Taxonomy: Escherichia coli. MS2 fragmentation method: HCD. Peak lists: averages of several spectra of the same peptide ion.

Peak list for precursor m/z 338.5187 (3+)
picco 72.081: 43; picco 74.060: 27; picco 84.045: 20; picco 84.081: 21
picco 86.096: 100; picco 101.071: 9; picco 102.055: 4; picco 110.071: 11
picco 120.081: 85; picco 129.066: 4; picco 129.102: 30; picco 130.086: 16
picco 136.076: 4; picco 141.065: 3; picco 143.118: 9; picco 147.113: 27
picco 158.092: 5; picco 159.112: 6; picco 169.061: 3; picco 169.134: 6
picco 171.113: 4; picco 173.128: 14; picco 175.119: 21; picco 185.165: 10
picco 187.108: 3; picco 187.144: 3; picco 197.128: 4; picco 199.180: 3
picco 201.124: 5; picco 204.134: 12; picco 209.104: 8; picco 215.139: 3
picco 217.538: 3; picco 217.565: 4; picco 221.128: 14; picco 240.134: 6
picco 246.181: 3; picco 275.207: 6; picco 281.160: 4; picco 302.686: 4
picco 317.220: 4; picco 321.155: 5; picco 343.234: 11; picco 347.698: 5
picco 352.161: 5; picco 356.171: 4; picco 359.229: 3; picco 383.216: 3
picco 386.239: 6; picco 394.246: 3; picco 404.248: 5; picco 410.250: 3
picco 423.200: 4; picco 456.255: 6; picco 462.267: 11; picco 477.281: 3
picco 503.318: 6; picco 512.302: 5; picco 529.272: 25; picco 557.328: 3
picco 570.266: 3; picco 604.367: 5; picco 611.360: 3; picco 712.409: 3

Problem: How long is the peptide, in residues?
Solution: The peptide is 9 residues long.

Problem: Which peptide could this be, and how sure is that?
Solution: TFAHVDPVK (high, 99%)

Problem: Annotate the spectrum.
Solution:
| m/z | ion |
|---|---|
| 147.113 | y1 |
| 74.060 | y1(2+) |
| 246.181 | y2 |
| 343.234 | y3 |
| 557.328 | y5 |
| 347.698 | y6(2+) |
| 383.216 | y7(2+) |
| 129.102 | y1-H2O |
| 130.086 | y1-NH3 |
| 221.128 | a2 |
| 352.161 | int. HVD |
| 356.171 | int. FAH |
| 423.200 | int. AHVD |
| 72.081 | immonium V |
| 84.081 | immonium K-NH3 |
| 110.071 | immonium H |
| 120.081 | immonium F |

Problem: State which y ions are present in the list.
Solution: y1, y2, y3, y5, y6 and y7.

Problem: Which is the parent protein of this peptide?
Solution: Succinate dehydrogenase flavoprotein subunit (sdhA, P0AC41), residues 336 to 344.